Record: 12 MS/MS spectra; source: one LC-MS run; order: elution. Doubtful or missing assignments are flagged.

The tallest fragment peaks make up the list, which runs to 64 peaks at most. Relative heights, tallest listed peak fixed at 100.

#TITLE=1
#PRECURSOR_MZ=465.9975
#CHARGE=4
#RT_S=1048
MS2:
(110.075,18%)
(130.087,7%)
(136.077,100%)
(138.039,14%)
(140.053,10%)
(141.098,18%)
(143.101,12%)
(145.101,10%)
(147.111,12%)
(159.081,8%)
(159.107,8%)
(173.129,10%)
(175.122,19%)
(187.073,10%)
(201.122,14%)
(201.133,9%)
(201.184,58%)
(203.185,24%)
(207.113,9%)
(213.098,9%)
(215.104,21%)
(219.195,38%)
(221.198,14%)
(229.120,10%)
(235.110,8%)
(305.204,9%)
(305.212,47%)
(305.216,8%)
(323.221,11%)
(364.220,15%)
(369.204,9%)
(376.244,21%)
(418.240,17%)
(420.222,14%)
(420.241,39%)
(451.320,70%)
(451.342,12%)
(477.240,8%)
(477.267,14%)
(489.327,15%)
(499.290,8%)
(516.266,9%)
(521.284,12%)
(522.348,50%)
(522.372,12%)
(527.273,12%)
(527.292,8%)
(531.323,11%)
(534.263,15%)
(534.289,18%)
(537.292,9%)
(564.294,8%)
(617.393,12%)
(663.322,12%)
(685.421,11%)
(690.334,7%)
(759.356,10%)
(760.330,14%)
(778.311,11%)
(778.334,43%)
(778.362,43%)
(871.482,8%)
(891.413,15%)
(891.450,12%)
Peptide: [iTRAQ8plex]-N[Deamidated]GGEDLVDAYAK[iTRAQ8plex]
Match probability: 0.99
Modified residues: an iTRAQ 8-plex tag on the N-terminus, deamidation on N1 and an iTRAQ 8-plex tag on K12 | Matched intensity: 39% | Neutral mass: 1859.961 Da
What each peak is: [(136.08, "imm(Y)"), (305.21, "tag ion"), (420.24, "b_1"), (451.32, "y_1"), (477.27, "b_2"), (516.27, "b_3-H2O"), (522.35, "y_2"), (534.29, "b_3"), (663.32, "b_4"), (685.42, "y_3"), (760.33, "b_5-H2O"), (778.36, "b_5"), (871.48, "y_5"), (891.45, "b_6")]

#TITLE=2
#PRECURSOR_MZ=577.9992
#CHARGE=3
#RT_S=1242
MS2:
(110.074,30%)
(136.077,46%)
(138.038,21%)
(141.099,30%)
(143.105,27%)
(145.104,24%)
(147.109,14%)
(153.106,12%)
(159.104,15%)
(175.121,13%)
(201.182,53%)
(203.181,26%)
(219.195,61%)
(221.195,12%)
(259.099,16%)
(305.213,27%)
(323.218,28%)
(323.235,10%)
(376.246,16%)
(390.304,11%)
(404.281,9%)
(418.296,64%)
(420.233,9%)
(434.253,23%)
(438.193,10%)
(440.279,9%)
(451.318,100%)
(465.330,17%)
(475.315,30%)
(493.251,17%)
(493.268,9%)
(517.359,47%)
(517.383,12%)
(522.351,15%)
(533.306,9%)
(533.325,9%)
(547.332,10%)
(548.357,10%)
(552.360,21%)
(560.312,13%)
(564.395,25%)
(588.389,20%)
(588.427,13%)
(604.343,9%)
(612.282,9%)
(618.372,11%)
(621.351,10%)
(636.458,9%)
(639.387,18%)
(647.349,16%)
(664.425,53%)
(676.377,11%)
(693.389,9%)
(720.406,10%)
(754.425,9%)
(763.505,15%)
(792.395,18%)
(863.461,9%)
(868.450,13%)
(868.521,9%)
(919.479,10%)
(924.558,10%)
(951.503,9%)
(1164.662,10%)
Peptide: [iTRAQ8plex]-LVFVTNN[Deamidated]STK[iTRAQ8plex]
Match probability: 0.85
Could also be: [iTRAQ8plex]-LVFVTN[Deamidated]NSTK[iTRAQ8plex] (confidence 0.15)
The fragments leave the site open.
Modified residues: an iTRAQ 8-plex tag on the N-terminus, deamidation on N7 and an iTRAQ 8-plex tag on K10 | Matched intensity: 28% | Neutral mass: 1730.976 Da
What each peak is for the leading candidate: [(390.30, "a_1"), (418.30, "b_1"), (451.32, "y_1"), (517.36, "b_2"), (552.36, "y_2"), (639.39, "y_3"), (664.43, "b_3"), (754.43, "y_4"), (763.51, "b_4"), (868.45, "y_5"), (951.50, "y_6-H2O")]

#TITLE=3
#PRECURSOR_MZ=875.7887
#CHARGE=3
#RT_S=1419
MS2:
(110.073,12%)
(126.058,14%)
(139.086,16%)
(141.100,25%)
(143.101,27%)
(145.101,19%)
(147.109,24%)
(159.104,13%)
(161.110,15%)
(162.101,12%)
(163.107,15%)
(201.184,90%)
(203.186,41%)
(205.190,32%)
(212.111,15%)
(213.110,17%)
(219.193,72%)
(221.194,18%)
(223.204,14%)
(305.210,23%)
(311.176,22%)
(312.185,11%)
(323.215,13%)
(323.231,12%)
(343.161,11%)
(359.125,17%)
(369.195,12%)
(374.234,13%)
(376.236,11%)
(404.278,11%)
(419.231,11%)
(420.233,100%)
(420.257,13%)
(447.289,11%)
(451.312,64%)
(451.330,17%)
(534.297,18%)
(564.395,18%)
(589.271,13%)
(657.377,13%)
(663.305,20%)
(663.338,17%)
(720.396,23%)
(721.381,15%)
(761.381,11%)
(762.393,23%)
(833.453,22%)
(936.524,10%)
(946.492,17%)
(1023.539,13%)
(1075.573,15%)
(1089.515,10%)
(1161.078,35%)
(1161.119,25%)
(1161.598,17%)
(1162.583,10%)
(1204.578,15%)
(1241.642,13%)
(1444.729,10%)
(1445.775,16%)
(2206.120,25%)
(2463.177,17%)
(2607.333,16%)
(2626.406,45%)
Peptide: [iTRAQ8plex]-N[Deamidated]NEVLAEEISERDEGALK[iTRAQ8plex]
Match probability: 0.85
Modified residues: an iTRAQ 8-plex tag on the N-terminus, deamidation on N1 and an iTRAQ 8-plex tag on K18 | Matched intensity: 24% | Neutral mass: 2624.344 Da
What each peak is: [(305.21, "tag ion"), (420.23, "b_1"), (451.31, "y_1"), (564.40, "y_2"), (663.34, "b_3"), (762.39, "b_4"), (936.52, "y_6"), (946.49, "b_6"), (1075.57, "b_7"), (1204.58, "b_8"), (2206.12, "y_17")]

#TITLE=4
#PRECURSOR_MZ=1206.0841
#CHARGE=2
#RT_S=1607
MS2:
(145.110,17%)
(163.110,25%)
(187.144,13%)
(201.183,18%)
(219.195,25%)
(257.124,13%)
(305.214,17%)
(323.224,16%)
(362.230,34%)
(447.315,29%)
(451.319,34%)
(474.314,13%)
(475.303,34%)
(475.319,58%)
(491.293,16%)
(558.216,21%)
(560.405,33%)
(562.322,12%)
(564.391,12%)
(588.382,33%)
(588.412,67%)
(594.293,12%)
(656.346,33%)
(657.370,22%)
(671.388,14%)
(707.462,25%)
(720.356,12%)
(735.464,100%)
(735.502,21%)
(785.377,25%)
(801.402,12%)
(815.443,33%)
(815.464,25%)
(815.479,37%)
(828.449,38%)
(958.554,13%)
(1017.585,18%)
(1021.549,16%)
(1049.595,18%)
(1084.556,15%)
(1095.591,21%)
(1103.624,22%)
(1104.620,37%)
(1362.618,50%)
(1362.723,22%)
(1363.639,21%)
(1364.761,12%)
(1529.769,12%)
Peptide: [iTRAQ8plex]-GLIFPGC[Carbamidomethyl]PSTYEEPAQQGR
Match probability: 0.70
Neutral mass: 2410.154 Da
What each peak is: [(362.23, "b_1"), (447.32, "a_2"), (475.32, "b_2"), (560.41, "a_3"), (588.41, "b_3"), (656.35, "y_6"), (735.46, "b_4"), (785.38, "y_7"), (1049.60, "b_7"), (1362.62, "y_12")]

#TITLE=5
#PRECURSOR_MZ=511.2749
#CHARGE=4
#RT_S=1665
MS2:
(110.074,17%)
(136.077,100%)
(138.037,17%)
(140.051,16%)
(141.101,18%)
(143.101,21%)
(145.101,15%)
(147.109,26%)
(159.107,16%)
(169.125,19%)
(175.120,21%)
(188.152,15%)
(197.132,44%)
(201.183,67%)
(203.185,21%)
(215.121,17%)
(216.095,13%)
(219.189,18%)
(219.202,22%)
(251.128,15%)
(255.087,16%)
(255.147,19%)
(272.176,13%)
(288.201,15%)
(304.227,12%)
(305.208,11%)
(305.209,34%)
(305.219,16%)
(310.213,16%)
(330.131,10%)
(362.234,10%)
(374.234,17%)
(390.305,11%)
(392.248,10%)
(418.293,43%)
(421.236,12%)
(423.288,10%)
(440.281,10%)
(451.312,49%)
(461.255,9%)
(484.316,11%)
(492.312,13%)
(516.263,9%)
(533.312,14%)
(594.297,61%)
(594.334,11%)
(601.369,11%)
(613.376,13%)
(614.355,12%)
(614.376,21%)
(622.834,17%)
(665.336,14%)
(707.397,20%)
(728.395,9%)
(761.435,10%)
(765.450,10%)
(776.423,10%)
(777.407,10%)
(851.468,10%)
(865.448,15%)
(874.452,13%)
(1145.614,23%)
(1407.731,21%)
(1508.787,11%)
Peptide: [iTRAQ8plex]-IN[Deamidated]TYVNFRDEVLPR picked at isotope +1
Match probability: 0.65
Could also be: [iTRAQ8plex]-INTYVNFRDEVLPR picked at isotope +2 (confidence 0.15); [iTRAQ8plex]-INTYVN[Deamidated]FRDEVLPR picked at isotope +1 (confidence 0.05)
Deamidation and a 13C precursor both add about 1 Da.
Neutral mass: 2041.070 Da (M+1 peak)
What each peak is for the leading candidate: [(136.08, "imm(Y)"), (175.12, "y_1"), (255.15, "y_2-NH3"), (272.18, "y_2"), (310.21, "int(VLP)"), (390.31, "a_1"), (418.29, "b_1"), (484.32, "y_4"), (613.38, "y_5"), (614.38, "y_5 13C"), (622.83, "y_10²⁺"), (728.40, "y_6"), (1145.61, "y_9"), (1407.73, "y_11"), (1508.79, "y_12")]

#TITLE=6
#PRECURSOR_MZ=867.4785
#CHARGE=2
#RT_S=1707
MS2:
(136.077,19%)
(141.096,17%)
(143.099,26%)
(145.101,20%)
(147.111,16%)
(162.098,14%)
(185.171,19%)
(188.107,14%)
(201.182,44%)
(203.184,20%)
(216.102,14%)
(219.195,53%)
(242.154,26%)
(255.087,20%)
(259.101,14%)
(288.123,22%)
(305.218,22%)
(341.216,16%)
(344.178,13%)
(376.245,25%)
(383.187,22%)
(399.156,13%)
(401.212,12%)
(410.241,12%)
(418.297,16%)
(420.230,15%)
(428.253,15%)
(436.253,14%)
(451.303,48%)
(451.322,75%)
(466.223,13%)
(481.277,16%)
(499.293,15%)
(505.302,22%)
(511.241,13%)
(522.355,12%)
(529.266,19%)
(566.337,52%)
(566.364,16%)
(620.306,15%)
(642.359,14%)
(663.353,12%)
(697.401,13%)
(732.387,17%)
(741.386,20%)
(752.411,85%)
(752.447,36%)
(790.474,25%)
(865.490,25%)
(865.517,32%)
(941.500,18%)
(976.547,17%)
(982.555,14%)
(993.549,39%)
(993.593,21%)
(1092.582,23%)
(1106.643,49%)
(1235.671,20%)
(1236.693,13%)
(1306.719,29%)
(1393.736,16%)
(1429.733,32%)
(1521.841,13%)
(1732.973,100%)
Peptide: VLQSAELQLWDK[iTRAQ8plex]
Match probability: 0.99
Modified residues: an iTRAQ 8-plex tag on K12 | Matched intensity: 33% | Neutral mass: 1732.942 Da
What each peak is: [(341.22, "b_3"), (410.24, "b_4-H2O"), (428.25, "b_4"), (451.32, "y_1"), (481.28, "b_5-H2O"), (499.29, "b_5"), (566.34, "y_2"), (752.41, "y_3"), (865.52, "y_4"), (976.55, "y_5-NH3"), (982.56, "b_9"), (993.55, "y_5"), (1106.64, "y_6"), (1235.67, "y_7"), (1306.72, "y_8"), (1393.74, "y_9"), (1521.84, "y_10")]

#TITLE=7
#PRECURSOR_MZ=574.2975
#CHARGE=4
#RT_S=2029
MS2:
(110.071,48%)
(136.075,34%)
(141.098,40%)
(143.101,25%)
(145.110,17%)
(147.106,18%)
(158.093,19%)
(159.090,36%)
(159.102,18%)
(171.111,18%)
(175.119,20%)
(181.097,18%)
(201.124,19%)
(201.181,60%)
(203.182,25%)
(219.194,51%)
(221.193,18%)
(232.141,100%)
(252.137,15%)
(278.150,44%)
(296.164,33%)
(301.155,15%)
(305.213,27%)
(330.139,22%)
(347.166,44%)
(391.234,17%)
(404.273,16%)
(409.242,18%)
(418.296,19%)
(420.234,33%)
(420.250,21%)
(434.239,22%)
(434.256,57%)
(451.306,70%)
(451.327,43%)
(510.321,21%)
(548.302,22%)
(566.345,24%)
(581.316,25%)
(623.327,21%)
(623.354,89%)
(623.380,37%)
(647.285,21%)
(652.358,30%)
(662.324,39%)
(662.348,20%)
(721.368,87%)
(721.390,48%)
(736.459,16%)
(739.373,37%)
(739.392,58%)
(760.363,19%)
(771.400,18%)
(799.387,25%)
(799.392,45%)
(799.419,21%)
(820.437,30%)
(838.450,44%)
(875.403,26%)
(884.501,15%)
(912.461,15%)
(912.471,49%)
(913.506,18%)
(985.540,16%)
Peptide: [iTRAQ8plex]-N[Deamidated]QNHLPPTLVDLNWN[Deamidated]GR
Match probability: 0.95
Modified residues: an iTRAQ 8-plex tag on the N-terminus, deamidation on N1 and deamidation on N15 | Matched intensity: 33% | Neutral mass: 2293.161 Da
What each peak is: [(110.07, "imm(H)"), (158.09, "y_1-NH3"), (159.09, "imm(W)"), (175.12, "y_1"), (232.14, "y_2"), (305.21, "tag ion"), (330.14, "y_3-NH3"), (347.17, "y_3"), (409.24, "int(LPPT)"), (420.23, "b_1"), (548.30, "b_2"), (647.29, "y_5"), (652.36, "b_9-NH3²⁺"), (662.35, "b_3"), (739.39, "y_13-H2O²⁺"), (760.36, "y_6"), (771.40, "a_4"), (799.39, "b_4"), (875.40, "y_7"), (912.47, "b_5")]

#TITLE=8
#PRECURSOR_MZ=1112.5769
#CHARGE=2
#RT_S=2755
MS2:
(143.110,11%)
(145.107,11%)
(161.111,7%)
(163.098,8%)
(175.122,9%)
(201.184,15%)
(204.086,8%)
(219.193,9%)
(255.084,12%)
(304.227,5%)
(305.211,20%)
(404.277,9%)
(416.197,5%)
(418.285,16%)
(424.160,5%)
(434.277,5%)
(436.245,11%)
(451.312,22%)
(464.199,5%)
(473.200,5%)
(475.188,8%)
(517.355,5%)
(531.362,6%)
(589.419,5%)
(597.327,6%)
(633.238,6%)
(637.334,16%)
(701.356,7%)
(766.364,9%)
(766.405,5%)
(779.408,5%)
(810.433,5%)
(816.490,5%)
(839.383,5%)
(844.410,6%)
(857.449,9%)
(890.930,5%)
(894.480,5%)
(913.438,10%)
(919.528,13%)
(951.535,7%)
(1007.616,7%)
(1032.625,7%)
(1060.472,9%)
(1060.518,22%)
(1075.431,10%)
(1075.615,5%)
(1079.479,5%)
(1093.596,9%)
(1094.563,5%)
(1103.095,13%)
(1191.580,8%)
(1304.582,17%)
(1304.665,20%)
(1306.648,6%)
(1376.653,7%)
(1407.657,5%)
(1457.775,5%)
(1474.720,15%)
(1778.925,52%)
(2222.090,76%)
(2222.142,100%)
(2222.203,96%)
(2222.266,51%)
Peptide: [iTRAQ8plex]-MSNEFFMLPLEEK[iTRAQ8plex] picked at isotope +1
Match probability: 0.85
Modified residues: an iTRAQ 8-plex tag on the N-terminus and an iTRAQ 8-plex tag on K13 | Matched intensity: 17% | Neutral mass: 2223.139 Da (M+1 peak)
What each peak is: [(305.21, "tag ion"), (436.25, "b_1"), (451.31, "y_1"), (637.33, "b_3"), (766.36, "b_4"), (894.48, "y_12²⁺"), (913.44, "b_5"), (919.53, "y_5"), (1032.63, "y_6"), (1060.52, "b_6"), (1103.10, "p-H2O²⁺"), (1457.78, "y_9")]

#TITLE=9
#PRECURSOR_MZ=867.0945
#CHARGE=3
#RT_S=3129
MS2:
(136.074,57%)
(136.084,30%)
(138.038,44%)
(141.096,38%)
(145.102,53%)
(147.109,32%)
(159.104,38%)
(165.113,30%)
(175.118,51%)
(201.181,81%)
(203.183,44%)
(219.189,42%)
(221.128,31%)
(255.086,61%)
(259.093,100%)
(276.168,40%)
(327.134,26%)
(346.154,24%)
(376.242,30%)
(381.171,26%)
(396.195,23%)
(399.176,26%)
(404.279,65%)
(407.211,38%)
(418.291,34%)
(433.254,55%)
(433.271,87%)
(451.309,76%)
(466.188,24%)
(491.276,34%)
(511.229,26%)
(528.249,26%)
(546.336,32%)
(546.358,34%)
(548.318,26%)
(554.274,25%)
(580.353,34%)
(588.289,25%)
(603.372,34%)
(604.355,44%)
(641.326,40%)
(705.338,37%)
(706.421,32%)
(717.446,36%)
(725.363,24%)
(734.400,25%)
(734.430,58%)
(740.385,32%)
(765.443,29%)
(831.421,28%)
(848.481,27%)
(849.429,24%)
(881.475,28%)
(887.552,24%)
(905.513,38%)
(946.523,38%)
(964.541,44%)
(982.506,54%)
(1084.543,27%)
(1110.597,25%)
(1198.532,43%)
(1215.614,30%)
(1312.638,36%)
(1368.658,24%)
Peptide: [iTRAQ8plex]-QIGMFTFTGLNSEQVSFMTR picked at isotope +1
Match probability: 0.90
Modified residues: an iTRAQ 8-plex tag on the N-terminus | Matched intensity: 23% | Neutral mass: 2598.262 Da (M+1 peak)
What each peak is: [(175.12, "y_1"), (276.17, "y_2"), (407.21, "y_3"), (433.27, "b_1"), (546.36, "b_2"), (554.27, "y_4"), (603.37, "b_3"), (706.42, "a_4"), (734.43, "b_4"), (740.39, "y_6"), (881.48, "b_5"), (964.54, "b_6-H2O"), (1198.53, "y_10"), (1368.66, "y_12")]

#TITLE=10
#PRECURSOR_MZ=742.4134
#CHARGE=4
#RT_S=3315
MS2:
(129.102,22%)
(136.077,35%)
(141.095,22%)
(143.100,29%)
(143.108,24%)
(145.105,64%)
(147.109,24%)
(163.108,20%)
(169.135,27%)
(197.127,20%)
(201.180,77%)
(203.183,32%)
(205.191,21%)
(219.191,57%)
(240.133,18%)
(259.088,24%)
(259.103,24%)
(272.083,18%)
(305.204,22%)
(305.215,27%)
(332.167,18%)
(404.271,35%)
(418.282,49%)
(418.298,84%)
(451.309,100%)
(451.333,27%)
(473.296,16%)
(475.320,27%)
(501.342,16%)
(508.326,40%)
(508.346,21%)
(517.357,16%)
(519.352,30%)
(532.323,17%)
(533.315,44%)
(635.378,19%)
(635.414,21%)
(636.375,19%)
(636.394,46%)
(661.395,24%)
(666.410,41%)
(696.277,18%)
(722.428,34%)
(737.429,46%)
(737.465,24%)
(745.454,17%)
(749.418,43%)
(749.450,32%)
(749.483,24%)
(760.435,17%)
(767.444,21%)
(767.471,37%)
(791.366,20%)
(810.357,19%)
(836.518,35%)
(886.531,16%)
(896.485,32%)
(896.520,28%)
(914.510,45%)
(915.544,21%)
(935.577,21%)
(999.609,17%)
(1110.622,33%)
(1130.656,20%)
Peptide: [iTRAQ8plex]-ITFTFPVIN[Deamidated]SSAYTALVVTGAGK[iTRAQ8plex]
Match probability: 0.70
Could also be: [iTRAQ8plex]-ITFTFPVINSSAYTALVVTGAGK[iTRAQ8plex] picked at isotope +1 (confidence 0.20)
Deamidation and a 13C precursor both add about 1 Da.
Neutral mass: 2965.624 Da
What each peak is for the leading candidate: [(136.08, "imm(Y)"), (305.22, "tag ion"), (418.30, "b_1"), (501.34, "b_2-H2O"), (508.35, "y_2"), (519.35, "b_2"), (636.39, "y_4"), (666.41, "b_3"), (749.45, "b_4-H2O"), (767.47, "b_4"), (836.52, "y_6"), (896.52, "b_5-H2O"), (935.58, "y_7")]

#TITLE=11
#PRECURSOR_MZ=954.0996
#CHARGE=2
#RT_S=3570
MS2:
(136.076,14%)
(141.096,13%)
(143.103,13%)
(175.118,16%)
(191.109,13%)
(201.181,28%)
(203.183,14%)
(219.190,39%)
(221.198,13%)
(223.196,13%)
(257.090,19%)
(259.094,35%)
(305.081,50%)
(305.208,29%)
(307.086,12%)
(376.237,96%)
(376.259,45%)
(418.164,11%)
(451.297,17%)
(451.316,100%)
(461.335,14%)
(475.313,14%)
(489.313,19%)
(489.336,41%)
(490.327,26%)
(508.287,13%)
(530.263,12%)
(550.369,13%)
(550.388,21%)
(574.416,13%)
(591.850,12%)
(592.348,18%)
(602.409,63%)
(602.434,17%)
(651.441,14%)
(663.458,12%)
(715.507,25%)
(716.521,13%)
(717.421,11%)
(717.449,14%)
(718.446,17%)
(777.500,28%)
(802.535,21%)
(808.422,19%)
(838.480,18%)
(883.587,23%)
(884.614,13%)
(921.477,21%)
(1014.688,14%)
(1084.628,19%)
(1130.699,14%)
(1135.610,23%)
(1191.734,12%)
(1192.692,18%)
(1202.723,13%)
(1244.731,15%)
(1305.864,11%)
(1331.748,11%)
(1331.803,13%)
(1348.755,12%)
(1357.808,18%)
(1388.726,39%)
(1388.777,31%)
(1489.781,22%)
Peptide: not identified
Neutral mass: 1906.185 Da

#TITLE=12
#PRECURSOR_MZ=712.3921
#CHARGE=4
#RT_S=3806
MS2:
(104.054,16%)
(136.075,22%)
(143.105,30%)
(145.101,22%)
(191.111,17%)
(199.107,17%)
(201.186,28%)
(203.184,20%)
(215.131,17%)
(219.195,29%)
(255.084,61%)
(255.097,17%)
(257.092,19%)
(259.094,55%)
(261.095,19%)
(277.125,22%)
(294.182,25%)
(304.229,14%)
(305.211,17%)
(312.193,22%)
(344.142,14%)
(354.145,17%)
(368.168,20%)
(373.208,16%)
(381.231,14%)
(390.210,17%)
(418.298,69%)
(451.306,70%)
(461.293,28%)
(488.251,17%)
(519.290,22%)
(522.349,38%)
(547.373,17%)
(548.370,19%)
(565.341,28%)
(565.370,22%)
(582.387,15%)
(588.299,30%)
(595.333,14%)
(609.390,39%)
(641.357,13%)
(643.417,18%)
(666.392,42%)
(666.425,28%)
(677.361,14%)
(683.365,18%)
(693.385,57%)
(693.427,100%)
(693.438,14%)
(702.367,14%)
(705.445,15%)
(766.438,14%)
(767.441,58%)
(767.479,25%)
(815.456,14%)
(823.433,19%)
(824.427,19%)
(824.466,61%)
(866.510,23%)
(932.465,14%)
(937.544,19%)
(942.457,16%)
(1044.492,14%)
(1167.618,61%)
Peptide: [iTRAQ8plex]-LFQMIN[Deamidated]DLPTIFEIVTGSAK[iTRAQ8plex]
Match probability: 0.75
Neutral mass: 2845.539 Da
What each peak is: [(104.05, "imm(M)"), (294.18, "int(LPT-H2O)"), (305.21, "tag ion"), (312.19, "int(LPT)"), (418.30, "b_1"), (522.35, "y_2"), (565.37, "b_2"), (609.39, "y_3"), (693.43, "b_3"), (767.44, "y_5"), (824.47, "b_4"), (866.51, "y_6"), (937.54, "b_5"), (1167.62, "b_7")]

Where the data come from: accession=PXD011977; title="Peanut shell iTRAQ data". The sample under study is from Arachis hypogaea. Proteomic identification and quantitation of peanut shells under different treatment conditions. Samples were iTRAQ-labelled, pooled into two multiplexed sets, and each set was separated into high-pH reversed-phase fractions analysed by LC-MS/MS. Digest: trypsin. Data acquired on TripleTOF 5600.